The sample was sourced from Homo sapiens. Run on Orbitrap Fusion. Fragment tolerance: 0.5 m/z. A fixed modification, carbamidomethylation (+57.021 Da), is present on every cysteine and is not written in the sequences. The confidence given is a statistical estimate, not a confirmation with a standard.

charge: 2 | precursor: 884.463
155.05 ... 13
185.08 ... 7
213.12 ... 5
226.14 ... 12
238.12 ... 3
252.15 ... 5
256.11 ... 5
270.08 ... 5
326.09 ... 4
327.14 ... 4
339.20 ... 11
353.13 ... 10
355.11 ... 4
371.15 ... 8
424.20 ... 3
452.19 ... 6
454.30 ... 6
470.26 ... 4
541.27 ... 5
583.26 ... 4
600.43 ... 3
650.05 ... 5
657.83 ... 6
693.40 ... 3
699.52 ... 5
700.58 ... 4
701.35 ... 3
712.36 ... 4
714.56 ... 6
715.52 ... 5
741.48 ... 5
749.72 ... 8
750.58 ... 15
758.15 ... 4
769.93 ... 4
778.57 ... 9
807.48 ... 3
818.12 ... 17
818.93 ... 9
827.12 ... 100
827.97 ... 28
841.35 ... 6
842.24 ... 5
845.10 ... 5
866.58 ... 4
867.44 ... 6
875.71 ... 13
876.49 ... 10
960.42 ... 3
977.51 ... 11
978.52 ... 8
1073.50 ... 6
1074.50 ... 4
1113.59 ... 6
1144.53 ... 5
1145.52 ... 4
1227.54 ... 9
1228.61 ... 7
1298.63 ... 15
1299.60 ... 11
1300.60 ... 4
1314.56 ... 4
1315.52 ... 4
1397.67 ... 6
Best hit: DPGTVANK(+8)K(+8)EEEDLAK(+8) (99%)
Chemical formula: C55[13C]18H122N14[15N]6O29
Calculated monoisotopic mass: 1766.9113 Da
Bonds covered: 15 of 15
Source protein: Signal transducing adapter molecule 1 (STAM, Q92783)
Measured neutral mass: 1766.911 Da
Annotation:
mz,ion
155.05,y1
185.08,a2
213.12,b2
226.14,y2
252.15,b3-H2O
270.08,b3
339.20,y3
353.13,b4-H2O
371.15,b4
452.19,b5-H2O
454.30,y4
470.26,b5
541.27,b6
583.26,y5
699.52,y12^2+
712.36,y6
778.57,y14^2+
818.12,y15-H2O^2+
827.12,y15^2+
841.35,y7
875.71,prec-H2O^2+
960.42,y8-NH3
977.51,y8
978.52,y8 M+1
1113.59,y9
1227.54,y10
1228.61,y10 M+1
1298.63,y11
1299.60,y11 M+1
1314.56,b12
1315.52,b12 M+1
1397.67,y12